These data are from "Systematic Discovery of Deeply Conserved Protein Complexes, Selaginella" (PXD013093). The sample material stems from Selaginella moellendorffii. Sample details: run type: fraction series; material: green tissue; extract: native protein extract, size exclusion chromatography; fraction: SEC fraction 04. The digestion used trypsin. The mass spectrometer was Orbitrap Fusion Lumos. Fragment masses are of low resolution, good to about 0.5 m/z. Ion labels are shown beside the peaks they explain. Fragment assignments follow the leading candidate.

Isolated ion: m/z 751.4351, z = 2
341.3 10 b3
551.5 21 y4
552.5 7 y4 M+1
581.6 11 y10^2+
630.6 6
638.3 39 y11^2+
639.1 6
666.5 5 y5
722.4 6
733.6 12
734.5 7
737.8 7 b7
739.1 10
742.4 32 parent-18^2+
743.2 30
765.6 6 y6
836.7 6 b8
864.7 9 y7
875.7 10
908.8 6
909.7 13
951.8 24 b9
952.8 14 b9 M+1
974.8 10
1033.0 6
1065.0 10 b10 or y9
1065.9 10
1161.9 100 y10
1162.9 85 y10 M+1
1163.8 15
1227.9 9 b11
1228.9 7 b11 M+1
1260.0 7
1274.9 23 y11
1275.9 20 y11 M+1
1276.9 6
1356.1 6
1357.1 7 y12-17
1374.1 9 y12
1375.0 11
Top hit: KVLPAEVVDLYQK
ID confidence: 0.99
Modifications: none | Calculated monoisotopic mass: 1500.8552 Da | Explained intensity: 72% | Cleavages seen: 8 of 12 | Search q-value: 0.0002 | Protein's organism: Selaginella moellendorffii | Measured neutral mass: 1500.856 Da | Order taken from the database: P4-E6, L10-Y11, Q12-K13